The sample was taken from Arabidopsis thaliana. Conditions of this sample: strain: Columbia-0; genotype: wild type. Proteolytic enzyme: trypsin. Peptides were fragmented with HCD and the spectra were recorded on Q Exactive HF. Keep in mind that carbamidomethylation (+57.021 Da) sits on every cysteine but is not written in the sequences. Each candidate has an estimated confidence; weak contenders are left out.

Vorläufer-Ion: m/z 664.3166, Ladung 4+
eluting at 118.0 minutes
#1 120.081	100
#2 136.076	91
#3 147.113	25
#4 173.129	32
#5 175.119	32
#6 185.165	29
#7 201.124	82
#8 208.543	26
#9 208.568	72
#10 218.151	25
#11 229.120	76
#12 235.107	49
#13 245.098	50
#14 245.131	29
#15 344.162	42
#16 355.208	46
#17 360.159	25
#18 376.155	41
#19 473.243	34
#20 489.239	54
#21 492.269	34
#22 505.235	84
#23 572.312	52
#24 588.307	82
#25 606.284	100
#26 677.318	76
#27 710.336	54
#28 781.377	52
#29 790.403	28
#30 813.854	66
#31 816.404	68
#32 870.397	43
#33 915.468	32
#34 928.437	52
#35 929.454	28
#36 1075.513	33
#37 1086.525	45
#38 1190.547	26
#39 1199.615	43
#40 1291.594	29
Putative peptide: VEM[Oxidation]IVPMVIGDYTDFFASMHHAK (0.55); else VEMIVPM[Oxidation]VIGDYTDFFASMHHAK (0.40)
The peaks do not settle the modification site.
Assignments (top candidate): y_5-NH3 606.284 | imm. F 120.081 | imm. Y 136.076 | b_5 588.307 | a_2 201.124 | b_2 229.120 | b_7 816.404 | y_14++ 813.854 | b_4 489.239 | y_6 710.336 | y_7 781.377 | y_8 928.437 | y_3 355.208 | y_15++ 870.397 | b_3 376.155 | y_4 492.269 | y_9 1075.513 | b_8 915.468 | y_11 1291.594 | y_10 1190.547 | y_1 147.113 | y_2 218.151
Further peaks fit a co-eluting peptide: SLDFHPLEFLLATGSADR (3+), giving y_1 175.119 | y_5 505.235 | y_7 677.318 | y_8 790.403 | b_9 1086.525 | b_10 1199.615